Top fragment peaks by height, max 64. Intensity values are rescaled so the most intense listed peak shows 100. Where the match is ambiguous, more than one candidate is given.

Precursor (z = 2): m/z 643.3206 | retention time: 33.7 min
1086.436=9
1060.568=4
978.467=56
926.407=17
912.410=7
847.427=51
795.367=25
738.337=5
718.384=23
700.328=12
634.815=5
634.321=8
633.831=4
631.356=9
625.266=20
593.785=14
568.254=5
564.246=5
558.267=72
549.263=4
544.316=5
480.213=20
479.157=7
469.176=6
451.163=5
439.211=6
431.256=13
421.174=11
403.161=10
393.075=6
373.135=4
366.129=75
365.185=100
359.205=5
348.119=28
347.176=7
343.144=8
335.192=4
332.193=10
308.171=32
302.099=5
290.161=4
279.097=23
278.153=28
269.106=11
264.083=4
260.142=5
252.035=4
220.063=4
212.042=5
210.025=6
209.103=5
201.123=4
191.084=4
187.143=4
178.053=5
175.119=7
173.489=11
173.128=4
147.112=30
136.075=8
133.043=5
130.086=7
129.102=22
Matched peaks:
175.119 → y1
544.316 → y5
631.356 → y6
718.384 → y7
847.427 → y8
978.467 → y9
558.267 → y10++
593.785 → y11++
308.171 → b3
439.211 → b4
568.254 → b5
549.263 → y10-H2O++
290.161 → b3-H2O
Peptide matches:
* VAHMESSLGQAR | almost certain
Calculated mass: 1284.6245 Da
Mass error: +1.7 ppm
Bond coverage: 8 of 11
Protein match: Nestin (Nes, Q6P5H2)
Residues: 198-209
Precursor neutral mass: 1284.627 Da
Residues whose order the peaks leave open: L8-A11

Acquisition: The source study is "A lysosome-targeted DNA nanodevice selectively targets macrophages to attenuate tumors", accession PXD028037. Derived from Mus musculus. Protein digestion was performed with trypsin. Instrument = Orbitrap Fusion Lumos; fragmentation = HCD.